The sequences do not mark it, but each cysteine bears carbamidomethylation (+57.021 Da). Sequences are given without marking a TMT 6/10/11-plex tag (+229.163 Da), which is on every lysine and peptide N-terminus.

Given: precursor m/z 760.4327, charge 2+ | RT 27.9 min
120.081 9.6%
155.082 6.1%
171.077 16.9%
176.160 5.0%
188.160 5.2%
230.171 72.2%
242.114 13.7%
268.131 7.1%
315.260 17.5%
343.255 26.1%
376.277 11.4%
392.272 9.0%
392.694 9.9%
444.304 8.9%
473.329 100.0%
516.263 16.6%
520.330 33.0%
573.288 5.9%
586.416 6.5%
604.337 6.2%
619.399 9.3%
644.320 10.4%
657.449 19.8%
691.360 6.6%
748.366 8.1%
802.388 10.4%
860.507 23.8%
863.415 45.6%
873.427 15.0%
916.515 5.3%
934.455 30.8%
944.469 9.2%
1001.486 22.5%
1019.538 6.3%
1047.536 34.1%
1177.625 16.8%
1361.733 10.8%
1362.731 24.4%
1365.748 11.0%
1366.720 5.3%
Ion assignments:
- y1 +K, 376.277
- y2 +P, 473.329
- y3 +L, 586.416
- y4 +A, 657.449
- y9, 1177.625
- b1 +I, 343.255
- b2 +T, 444.304
- b3 +C, 604.337
- b4 +S, 691.360
- b6 +GD, 863.415
- b7 +A, 934.455
- b8 +L, 1047.536
- a1, 315.260
- a8, 1019.538
- cleaved tag, 230.171
Call: ITCSGDALPK
Certainty: confident, 99%
Runners-up: none
Modifications: only the fixed ones
Calculated mass: 1518.8482 Da
Error: +1.8 ppm
Cleavages seen: 8 of 9
Observed mass: 1518.851 Da
Residues the ladder does not order: G5-D6

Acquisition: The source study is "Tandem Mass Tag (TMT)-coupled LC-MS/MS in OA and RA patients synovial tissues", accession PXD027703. Sample source (organism): Homo sapiens. Synovial tissue lysed in SDT buffer (SDS, Tris, DTT), trypsin digestion, TMT labelling, high pH reversed-phase fractionation into fractions, LC-MS/MS on Q Exactive. Sample details: run type: fraction series; material: synovial tissue; mixed groups: rheumatoid arthritis pools and osteoarthritis pools; extract: high pH reversed-phase peptide fraction. Protein cleavage by trypsin. Instrument: Q Exactive; fragmentation: HCD.